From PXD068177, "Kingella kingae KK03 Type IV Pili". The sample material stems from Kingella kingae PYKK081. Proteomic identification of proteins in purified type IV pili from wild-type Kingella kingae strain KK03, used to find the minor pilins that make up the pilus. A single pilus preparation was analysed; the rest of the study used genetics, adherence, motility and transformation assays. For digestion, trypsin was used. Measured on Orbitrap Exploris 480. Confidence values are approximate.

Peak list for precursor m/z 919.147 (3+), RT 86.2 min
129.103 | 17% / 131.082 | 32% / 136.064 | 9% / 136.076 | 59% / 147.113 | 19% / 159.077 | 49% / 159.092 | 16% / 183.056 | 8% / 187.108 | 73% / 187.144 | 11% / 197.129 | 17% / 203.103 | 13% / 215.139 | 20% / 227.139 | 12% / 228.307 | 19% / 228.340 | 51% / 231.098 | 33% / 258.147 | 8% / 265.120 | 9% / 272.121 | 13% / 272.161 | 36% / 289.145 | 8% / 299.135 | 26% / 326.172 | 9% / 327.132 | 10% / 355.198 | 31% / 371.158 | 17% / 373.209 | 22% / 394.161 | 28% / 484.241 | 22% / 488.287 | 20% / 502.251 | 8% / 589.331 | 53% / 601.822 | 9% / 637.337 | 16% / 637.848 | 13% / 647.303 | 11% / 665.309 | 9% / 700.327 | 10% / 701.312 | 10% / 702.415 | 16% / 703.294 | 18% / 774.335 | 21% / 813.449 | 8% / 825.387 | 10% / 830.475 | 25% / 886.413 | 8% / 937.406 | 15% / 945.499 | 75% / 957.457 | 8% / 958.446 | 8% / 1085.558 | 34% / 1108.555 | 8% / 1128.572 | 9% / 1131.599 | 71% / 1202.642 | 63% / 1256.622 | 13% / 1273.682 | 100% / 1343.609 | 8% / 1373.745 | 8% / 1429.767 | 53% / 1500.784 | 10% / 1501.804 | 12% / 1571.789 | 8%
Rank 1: none found